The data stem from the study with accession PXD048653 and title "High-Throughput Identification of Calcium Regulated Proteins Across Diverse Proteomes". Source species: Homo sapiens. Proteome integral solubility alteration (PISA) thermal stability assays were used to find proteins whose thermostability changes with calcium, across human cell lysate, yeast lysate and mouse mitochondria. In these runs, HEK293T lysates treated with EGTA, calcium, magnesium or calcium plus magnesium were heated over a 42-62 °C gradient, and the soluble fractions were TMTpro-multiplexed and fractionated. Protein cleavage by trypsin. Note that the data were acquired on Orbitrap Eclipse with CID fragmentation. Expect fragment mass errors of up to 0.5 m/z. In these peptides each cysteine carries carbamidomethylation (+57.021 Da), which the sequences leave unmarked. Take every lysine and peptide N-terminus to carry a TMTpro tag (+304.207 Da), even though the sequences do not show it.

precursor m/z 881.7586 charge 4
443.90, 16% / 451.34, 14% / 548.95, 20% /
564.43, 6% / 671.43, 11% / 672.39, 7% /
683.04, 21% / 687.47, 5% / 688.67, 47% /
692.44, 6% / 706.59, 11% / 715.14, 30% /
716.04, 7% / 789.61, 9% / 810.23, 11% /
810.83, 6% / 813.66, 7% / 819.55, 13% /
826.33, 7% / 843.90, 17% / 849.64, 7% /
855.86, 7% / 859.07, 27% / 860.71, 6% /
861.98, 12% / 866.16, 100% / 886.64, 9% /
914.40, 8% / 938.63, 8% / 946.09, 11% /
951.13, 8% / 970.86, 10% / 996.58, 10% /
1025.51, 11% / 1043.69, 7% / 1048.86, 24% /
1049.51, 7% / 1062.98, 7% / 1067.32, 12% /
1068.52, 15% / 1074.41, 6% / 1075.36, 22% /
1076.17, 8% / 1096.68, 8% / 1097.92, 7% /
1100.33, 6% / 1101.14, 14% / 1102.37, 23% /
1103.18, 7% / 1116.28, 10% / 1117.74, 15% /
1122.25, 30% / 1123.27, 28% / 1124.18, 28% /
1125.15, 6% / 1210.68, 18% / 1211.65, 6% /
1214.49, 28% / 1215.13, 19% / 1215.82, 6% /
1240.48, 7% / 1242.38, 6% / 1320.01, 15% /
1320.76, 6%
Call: M[Oxidation]MENGIKPVYVFDGKPPQLK
Reliability: 0.50
Other possibilities: MM[Oxidation]ENGIKPVYVFDGKPPQLK 0.45
The fragments leave the site open.
Assignments (best match):
  443.90 y5^2
  451.34 y1
  564.43 y2
  688.67 y7^2
  692.44 y3
  715.14 b7^2
  789.61 y4
  819.55 y9^2
  826.33 b4
  843.90 y14^3
  886.64 y5
  938.63 y17^3
  996.58 b6
  1048.86 y13^2
  1075.36 b13^2
  1320.01 b15^2